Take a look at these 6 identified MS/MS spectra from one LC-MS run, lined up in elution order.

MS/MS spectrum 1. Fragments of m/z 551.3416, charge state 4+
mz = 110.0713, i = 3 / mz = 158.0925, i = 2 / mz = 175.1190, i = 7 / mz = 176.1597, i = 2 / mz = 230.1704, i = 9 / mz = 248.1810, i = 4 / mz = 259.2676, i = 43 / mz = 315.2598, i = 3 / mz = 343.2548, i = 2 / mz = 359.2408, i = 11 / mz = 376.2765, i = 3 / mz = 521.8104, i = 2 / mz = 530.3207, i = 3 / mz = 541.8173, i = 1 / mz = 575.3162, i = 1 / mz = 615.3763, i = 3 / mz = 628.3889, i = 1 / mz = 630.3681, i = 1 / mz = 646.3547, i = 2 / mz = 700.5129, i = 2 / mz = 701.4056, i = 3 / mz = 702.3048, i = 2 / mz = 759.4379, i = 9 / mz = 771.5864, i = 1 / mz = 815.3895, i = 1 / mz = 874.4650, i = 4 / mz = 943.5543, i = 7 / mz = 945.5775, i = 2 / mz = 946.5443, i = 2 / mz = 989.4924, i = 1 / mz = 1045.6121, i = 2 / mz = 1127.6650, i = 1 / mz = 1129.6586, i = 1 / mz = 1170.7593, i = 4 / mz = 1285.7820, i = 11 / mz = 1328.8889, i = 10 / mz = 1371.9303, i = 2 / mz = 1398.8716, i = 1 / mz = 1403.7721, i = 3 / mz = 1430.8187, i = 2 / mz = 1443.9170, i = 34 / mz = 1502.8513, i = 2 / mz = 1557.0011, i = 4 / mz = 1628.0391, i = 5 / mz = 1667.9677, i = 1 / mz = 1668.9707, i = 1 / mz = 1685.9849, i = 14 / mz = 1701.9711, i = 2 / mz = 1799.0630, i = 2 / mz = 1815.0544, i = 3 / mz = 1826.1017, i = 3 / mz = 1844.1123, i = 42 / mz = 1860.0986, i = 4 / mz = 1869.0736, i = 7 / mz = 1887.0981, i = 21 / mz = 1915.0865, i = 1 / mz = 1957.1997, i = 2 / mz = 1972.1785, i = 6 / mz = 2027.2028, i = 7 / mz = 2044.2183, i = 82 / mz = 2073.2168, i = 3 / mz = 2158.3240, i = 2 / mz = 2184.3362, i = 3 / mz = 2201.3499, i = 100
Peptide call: (tmt)-IK(tmt)VGK(tmt)DDIATDIAR
Probability: 0.99
Explained intensity: 32%
Annotation:
mz,ion
158.0925,y(1)-NH3
175.1190,y(1)
230.1704,cleaved tag
315.2598,a(1)
343.2548,b(1)
359.2408,y(3)
575.3162,y(5)
615.3763,b(11)+++
646.3547,y(6)
700.5129,b(2)
701.4056,internal-K(tmt)DDI
759.4379,y(7)
771.5864,a(3)
874.4650,y(8)
989.4924,y(9)
1328.8889,b(6)
1403.7721,y(11)
1443.9170,b(7)
1502.8513,y(12)
1557.0011,b(8)
1628.0391,b(9)
1826.1017,b(11)-H2O
1844.1123,b(11)
1860.0986,y(13)
1957.1997,b(12)

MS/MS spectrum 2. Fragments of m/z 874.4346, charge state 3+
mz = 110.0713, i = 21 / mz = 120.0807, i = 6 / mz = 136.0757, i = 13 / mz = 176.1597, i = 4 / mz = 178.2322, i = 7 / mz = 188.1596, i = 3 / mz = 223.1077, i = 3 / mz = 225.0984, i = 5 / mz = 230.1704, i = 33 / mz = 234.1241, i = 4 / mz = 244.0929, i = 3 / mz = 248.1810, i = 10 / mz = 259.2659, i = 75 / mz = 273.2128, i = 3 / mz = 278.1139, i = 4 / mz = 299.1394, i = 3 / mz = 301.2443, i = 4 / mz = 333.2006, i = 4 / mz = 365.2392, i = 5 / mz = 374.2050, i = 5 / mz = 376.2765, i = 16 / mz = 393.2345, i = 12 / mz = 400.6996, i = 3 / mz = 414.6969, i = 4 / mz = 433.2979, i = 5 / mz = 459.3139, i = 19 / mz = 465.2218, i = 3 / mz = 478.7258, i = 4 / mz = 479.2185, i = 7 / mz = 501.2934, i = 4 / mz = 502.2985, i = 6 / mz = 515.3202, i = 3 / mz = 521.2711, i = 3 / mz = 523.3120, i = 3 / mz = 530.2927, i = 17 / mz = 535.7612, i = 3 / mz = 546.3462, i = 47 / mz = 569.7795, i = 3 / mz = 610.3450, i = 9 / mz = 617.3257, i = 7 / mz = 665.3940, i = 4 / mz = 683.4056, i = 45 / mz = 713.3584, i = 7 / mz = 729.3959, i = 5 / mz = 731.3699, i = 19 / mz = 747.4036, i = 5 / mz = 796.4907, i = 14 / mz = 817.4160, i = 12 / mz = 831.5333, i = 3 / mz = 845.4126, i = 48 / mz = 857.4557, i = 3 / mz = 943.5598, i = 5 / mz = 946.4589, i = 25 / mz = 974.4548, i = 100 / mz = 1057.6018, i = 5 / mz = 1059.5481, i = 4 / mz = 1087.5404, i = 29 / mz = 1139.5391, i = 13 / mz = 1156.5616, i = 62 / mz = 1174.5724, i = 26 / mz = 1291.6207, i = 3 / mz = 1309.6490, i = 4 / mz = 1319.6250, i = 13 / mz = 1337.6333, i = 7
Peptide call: (tmt)-YHSNNEISYYNFLHSM(ox)K(tmt)
Probability: 0.99
Explained intensity: 79%
Annotation:
mz,ion
110.0713,imm H
120.0807,imm F
136.0757,imm Y
225.0984,internal-HS
230.1704,cleaved tag
244.0929,internal-NE
278.1139,internal-YN
365.2392,a(1)
374.2050,y(4)++
376.2765,y(1)
393.2345,b(1)
414.6969,b(5)-NH3++
459.3139,y(2)-CH4SO
478.7258,b(6)-H2O++
479.2185,b(6)-NH3++
502.2985,a(2)
523.3120,y(2)
530.2927,b(2)
535.7612,b(7)-NH3++
546.3462,y(3)-CH4SO
610.3450,y(3)
617.3257,b(3)
683.4056,y(4)-CH4SO
713.3584,b(4)-H2O
729.3959,y(4)-H2O
731.3699,b(4)
747.4036,y(4)
796.4907,y(5)-CH4SO
817.4160,a(5)
845.4126,b(5)
943.5598,y(6)-CH4SO
946.4589,a(6)
974.4548,b(6)
1057.6018,y(7)-CH4SO
1059.5481,a(7)
1087.5404,b(7)
1156.5616,b(8)-H2O
1174.5724,b(8)
1319.6250,b(9)-H2O
1337.6333,b(9)

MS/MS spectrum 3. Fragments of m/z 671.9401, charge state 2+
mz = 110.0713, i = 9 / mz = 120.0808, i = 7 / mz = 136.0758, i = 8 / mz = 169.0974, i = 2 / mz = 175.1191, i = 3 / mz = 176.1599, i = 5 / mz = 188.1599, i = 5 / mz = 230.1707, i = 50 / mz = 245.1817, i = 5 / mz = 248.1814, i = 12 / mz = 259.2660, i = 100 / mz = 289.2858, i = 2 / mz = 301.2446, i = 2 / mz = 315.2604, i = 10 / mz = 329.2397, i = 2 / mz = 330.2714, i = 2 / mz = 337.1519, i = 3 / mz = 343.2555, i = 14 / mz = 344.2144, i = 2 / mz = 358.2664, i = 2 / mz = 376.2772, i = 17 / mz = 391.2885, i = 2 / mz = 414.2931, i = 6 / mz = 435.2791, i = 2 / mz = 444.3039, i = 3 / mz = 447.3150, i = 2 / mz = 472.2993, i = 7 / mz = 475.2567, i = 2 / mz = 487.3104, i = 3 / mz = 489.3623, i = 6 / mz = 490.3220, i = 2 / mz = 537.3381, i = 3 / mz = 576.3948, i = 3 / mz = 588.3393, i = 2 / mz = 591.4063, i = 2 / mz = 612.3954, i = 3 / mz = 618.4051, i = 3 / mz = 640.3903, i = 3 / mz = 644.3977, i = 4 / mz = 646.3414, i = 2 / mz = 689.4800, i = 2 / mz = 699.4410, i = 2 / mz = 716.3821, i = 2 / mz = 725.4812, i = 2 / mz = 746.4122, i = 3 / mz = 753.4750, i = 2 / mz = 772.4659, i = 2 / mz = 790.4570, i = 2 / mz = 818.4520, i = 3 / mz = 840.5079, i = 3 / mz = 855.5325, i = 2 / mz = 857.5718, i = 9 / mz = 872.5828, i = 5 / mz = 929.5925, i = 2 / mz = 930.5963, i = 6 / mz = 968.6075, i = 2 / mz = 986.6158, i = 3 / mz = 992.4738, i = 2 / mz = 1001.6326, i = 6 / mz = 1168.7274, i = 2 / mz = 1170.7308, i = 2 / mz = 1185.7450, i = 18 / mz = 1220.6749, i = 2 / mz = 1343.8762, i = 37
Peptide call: (tmt)-IAPTIELK(tmt)
Probability: 0.90
Explained intensity: 26%
Annotation:
mz,ion
230.1707,cleaved tag
315.2604,a(1)
343.2555,b(1)
358.2664,y(1)-H2O
376.2772,y(1)
414.2931,b(2)
489.3623,y(2)
612.3954,b(4)
618.4051,y(3)
725.4812,b(5)
929.5925,y(6)

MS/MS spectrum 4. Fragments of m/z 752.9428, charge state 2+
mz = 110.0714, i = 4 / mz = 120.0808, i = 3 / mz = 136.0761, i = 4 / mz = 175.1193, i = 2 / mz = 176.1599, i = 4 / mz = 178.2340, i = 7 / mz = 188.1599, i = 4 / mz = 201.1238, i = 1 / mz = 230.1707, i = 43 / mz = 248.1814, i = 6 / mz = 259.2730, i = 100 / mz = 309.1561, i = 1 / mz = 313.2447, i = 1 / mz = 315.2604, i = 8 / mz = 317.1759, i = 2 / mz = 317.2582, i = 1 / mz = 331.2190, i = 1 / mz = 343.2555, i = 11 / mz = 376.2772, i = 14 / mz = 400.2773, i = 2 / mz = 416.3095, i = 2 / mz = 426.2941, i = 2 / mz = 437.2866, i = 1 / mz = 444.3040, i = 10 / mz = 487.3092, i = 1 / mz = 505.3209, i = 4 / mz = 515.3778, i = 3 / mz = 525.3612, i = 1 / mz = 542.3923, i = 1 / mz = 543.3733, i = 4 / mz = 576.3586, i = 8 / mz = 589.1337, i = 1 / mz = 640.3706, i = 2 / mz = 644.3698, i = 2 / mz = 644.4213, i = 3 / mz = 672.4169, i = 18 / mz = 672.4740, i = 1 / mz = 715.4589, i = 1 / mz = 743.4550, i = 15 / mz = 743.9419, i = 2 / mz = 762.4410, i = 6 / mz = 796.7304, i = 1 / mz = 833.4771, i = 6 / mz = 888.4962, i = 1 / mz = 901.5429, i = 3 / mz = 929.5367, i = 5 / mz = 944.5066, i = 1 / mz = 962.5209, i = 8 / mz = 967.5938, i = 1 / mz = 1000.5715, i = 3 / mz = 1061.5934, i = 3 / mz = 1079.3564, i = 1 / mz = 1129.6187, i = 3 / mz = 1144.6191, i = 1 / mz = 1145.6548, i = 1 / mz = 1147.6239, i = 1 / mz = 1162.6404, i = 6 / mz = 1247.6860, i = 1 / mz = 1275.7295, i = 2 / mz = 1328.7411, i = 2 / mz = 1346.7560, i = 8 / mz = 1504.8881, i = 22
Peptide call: (tmt)-LTVEAWAEK(tmt)
Probability: 0.99
Explained intensity: 56%
Annotation:
mz,ion
230.1707,cleaved tag
315.2604,a(1)
343.2555,b(1)
376.2772,y(1)
416.3095,a(2)
426.2941,b(2)-H2O
444.3040,b(2)
487.3092,y(2)-H2O
505.3209,y(2)
515.3778,a(3)
525.3612,b(3)-H2O
543.3733,b(3)
576.3586,y(3)
644.4213,a(4)
672.4169,b(4)
715.4589,a(5)
743.4550,b(5)
743.9419,p-H2O++
762.4410,y(4)
833.4771,y(5)
901.5429,a(6)
929.5367,b(6)
944.5066,y(6)-H2O
962.5209,y(6)
1000.5715,b(7)
1061.5934,y(7)
1129.6187,b(8)
1144.6191,y(8)-H2O
1162.6404,y(8)
1504.8881,p

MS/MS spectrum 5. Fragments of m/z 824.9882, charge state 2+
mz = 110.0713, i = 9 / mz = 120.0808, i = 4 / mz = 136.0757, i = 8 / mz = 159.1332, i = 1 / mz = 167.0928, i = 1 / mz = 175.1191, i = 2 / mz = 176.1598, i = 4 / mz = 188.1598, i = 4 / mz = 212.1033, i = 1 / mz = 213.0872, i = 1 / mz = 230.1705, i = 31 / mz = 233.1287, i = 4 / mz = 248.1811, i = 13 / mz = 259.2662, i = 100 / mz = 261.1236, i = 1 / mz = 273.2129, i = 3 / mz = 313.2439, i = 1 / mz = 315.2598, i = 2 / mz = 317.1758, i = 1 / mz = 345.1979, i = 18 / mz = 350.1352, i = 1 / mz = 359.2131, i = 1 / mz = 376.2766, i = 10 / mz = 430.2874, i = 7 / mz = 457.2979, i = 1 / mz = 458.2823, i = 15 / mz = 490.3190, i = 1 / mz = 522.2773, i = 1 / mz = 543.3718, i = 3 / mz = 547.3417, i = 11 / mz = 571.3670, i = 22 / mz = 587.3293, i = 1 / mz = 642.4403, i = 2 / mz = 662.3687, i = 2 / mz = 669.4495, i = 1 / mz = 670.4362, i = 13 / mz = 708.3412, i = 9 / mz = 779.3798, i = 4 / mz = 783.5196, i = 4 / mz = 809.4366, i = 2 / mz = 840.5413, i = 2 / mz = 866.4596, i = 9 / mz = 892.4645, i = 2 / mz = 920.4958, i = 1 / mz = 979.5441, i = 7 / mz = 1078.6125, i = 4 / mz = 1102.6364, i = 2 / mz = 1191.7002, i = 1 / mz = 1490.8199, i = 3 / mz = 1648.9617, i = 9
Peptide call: (tmt)-DILVIGFDGNK(tmt)
Probability: 0.99
Explained intensity: 49%
Annotation:
mz,ion
120.0808,imm F
230.1705,cleaved tag
345.1979,b(1)
376.2766,y(1)
430.2874,a(2)
458.2823,b(2)
490.3190,y(2)
543.3718,a(3)
547.3417,y(3)
571.3670,b(3)
642.4403,a(4)
662.3687,y(4)
670.4362,b(4)
783.5196,b(5)
809.4366,y(5)
840.5413,b(6)
866.4596,y(6)
979.5441,y(7)
1078.6125,y(8)
1102.6364,b(8)
1191.7002,y(9)
1648.9617,p

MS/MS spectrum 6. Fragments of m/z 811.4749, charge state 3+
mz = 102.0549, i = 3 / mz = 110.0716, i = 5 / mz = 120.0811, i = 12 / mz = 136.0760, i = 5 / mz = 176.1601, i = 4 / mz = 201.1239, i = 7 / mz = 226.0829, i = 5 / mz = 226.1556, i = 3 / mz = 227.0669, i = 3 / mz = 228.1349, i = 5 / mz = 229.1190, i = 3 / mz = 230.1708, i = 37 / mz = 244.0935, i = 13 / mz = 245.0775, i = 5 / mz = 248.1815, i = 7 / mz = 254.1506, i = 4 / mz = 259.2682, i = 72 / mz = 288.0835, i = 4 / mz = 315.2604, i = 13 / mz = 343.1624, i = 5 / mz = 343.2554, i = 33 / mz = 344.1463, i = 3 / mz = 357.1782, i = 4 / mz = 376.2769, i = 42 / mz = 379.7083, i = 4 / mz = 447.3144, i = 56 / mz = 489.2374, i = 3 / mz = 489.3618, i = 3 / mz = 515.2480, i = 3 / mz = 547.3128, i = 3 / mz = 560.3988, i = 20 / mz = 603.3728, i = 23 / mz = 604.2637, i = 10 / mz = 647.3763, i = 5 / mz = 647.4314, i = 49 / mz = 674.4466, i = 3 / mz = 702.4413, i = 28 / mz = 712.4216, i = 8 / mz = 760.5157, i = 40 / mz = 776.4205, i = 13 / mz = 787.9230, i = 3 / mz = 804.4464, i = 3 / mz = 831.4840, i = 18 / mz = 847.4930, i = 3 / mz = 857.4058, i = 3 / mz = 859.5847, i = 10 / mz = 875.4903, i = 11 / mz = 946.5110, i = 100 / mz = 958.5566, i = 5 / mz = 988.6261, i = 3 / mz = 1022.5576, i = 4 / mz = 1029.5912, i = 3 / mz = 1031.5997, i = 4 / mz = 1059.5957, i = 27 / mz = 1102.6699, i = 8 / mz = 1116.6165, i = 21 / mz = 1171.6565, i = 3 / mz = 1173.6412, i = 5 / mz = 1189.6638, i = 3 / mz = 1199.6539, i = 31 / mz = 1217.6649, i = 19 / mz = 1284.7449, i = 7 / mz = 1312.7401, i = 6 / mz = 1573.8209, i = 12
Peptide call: (tmt)-IPYVEDIGTINEVISLAK(tmt)
Probability: 0.99
Explained intensity: 76%
Annotation:
mz,ion
102.0549,imm E
136.0760,imm Y
201.1239,internal-IS
226.0829,internal-NE-H2O
227.0669,internal-ED-H2O
228.1349,internal-IN
229.1190,internal-VE
230.1708,cleaved tag
244.0935,internal-NE
245.0775,internal-ED
315.2604,a(1)
343.1624,internal-NEV
343.2554,b(1)
344.1463,internal-VED
357.1782,internal-INE
376.2769,y(1)
447.3144,y(2)
489.2374,internal-PYVE
560.3988,y(3)
603.3728,b(3)
604.2637,internal-PYVED
647.4314,y(4)
674.4466,a(4)
702.4413,b(4)
760.5157,y(5)
831.4840,b(5)
859.5847,y(6)
946.5110,b(6)
988.6261,y(7)
1031.5997,a(7)
1059.5957,b(7)
1102.6699,y(8)
1116.6165,b(8)
1189.6638,a(9)
1199.6539,b(9)-H2O
1217.6649,b(9)
1312.7401,b(10)-H2O

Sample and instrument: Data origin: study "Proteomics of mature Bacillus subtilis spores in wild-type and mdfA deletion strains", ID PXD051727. Taxonomy: Bacillus subtilis PY79. Conditions of this sample: strain: PY79; material: mature spores; extract: high pH reversed-phase peptide fraction; fraction: 5. The digest was prepared with trypsin. Tandem mass spectra were obtained on Orbitrap Fusion.